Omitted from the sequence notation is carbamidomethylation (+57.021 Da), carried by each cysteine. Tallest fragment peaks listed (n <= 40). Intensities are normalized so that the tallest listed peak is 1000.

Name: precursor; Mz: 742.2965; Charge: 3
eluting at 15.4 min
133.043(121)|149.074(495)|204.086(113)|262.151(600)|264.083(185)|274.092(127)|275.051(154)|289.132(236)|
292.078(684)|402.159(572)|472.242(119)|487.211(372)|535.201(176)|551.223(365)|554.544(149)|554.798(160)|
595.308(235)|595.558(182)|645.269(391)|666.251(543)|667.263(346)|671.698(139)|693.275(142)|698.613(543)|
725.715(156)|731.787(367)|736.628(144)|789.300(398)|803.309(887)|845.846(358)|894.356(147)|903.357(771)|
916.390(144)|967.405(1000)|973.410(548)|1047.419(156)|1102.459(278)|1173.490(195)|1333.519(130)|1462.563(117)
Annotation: 262.15 (y2) | 551.22 (y4) | 666.25 (y5) | 803.31 (y6) | 402.16 (y6++) | 916.39 (y7) | 973.41 (y8) | 487.21 (y8++) | 1102.46 (y9) | 1173.49 (y10) | 1333.52 (y11) | 667.26 (y11++) | 1462.56 (y12) | 731.79 (y12++) | 789.30 (y13++) | 845.85 (y14++) | 903.36 (y15++) | 967.41 (y16++) | 645.27 (y16+++) | 1047.42 (y17++) | 698.61 (y17+++) | 292.08 (b2) | 535.20 (b4) | 894.36 (y15-H2O++) | 264.08 (a2) | 736.63 (precursor-NH3+++) | 289.13 (int. CK) | 472.24 (int. KDLD) | 133.04 (imm(C(cam)))
Shortlist:
  MCKDLDECAEGLHDCESR | 0.99
Modified residues: only the fixed ones
Formula: C85H137N27O35S4
Calculated monoisotopic mass: 2223.8653 Da
Error: +1.1 ppm
Matched intensity: 84%
Cleavages seen: 15 of 17
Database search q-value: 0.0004
Organism: Homo sapiens
Measured neutral mass: 2223.868 Da
Order taken from the database: C15-E16, S17-R18

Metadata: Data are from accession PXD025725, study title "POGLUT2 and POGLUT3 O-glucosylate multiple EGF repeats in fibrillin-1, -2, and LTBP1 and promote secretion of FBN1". Sample organism: Homo sapiens. The sample: strain: HEK293T; material: recombinant protein purified from conditioned medium; genotype: wild type; protein: FBN2 C-terminal fragment. The peptides come from proteins digested with trypsin. Recorded with HCD fragmentation (instrument: Q Exactive).